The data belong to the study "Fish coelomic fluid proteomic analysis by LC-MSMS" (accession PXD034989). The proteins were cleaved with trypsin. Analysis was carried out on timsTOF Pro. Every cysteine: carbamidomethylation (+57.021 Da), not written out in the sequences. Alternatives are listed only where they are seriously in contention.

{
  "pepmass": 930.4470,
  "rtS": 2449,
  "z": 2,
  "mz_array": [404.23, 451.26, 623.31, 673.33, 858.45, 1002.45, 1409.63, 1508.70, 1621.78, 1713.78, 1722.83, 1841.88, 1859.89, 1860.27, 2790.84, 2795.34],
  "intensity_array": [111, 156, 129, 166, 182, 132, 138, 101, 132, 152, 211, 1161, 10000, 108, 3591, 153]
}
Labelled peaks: 404.23 is y3; 451.26 is b4; 623.31 is b6; 673.33 is y6; 858.45 is y8; 1002.45 is b9; 1409.63 is y13; 1508.70 is y14; 1621.78 is y15; 1713.78 is b16; 1722.83 is y16; 1859.89 is precursor
Top candidate: HTIVGDYTDGKGPDWAK, probability 90%
Calculated mass: 1858.8850 Da | Precursor mass error: -3.0 ppm | Matched intensity: 70% | Backbone bonds with an ion: 9 of 16 | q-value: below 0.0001 | Neutral mass: 1858.879 Da